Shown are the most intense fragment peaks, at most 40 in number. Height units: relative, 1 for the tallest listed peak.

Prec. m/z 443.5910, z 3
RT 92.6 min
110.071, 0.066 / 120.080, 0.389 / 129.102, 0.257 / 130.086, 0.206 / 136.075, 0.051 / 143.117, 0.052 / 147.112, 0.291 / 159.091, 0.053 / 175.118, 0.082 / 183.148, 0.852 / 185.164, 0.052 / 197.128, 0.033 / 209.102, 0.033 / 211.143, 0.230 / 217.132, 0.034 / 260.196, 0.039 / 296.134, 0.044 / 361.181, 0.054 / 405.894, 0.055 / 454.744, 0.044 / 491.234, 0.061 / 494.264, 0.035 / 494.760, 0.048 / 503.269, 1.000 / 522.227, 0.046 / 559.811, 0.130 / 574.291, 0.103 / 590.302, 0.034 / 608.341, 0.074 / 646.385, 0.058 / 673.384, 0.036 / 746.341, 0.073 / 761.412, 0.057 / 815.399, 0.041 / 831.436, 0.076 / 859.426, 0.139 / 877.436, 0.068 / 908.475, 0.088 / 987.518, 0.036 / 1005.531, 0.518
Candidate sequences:
1. IPLPFDRETIK | secure, 99%
Mods: none
Monoisotopic mass: 1327.7500 Da
Precursor error: +0.9 ppm
Explained intensity: 79%
Bonds covered: 8 of 10
Precursor neutral mass: 1327.751 Da
Assigned peaks:
- imm F, 120.080
- y1-H2O, 129.102
- y1-NH3, 130.086
- y1, 147.112
- a2, 183.148
- b2, 211.143
- y2, 260.196
- y10+++, 405.894
- y7++, 454.744
- y8-H2O++, 494.264
- y8-NH3++, 494.760
- y8++, 503.269
- y9++, 559.811
- y10++, 608.341
- y5, 646.385
- internal PFDRET, 746.341
- y6, 761.412
- y7, 908.475
- y8-H2O, 987.518
- y8, 1005.531

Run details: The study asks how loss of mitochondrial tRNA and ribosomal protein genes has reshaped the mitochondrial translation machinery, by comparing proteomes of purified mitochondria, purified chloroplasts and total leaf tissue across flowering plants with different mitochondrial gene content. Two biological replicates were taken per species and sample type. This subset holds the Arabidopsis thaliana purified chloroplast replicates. Conditions of this sample: organism: Arabidopsis thaliana; strain: Col-0; material: purified chloroplasts from rosette leaves; time: about 9 weeks after sowing; medium: potting mix, short day (10 h light); extract: PreOmics iST lysis, S-trap tryptic digest. Digestion enzyme: trypsin. Instrument: Q Exactive HF (fragmentation by HCD).